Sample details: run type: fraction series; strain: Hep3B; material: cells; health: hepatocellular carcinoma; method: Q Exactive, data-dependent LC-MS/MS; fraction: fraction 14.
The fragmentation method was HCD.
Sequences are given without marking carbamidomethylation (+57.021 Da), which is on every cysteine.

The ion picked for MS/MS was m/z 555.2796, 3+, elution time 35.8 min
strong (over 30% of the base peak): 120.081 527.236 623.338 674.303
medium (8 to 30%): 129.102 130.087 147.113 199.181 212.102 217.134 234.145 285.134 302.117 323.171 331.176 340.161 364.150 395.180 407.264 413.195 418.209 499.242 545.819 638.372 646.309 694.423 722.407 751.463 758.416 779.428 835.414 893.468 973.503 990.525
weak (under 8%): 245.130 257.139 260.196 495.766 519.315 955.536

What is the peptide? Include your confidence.
HFQNFPNGVTDFIK [0.99]

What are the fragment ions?
147.113 -> y1, 260.196 -> y2, 407.264 -> y3, 623.338 -> y5, 722.407 -> y6, 779.428 -> y7, 893.468 -> y8, 990.525 -> y9, 495.766 -> y9^2, 285.134 -> b2, 413.195 -> b3, 527.236 -> b4, 674.303 -> b5, 129.102 -> y1-18, 130.087 -> y1-17, 973.503 -> y9-17, 395.180 -> b3-18, 257.139 -> a2, 499.242 -> a4, 646.309 -> a5, 212.102 -> int PN, 217.134 -> int FP-28, 245.130 -> int FP, 364.150 -> int TDF, 120.081 -> immonium F

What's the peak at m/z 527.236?
m/z 527.236 is identified as b4, representing the first 4 residues (HFQN), charge 1+.

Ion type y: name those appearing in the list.
y1, y2, y3, y5, y6, y7, y8 and y9.

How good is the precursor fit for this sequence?
Taking 555.2791 as the calculated m/z, the error equals +0.9 ppm.

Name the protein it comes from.
Transportin-1 (TNPO1, Q92973), residues 87 to 100.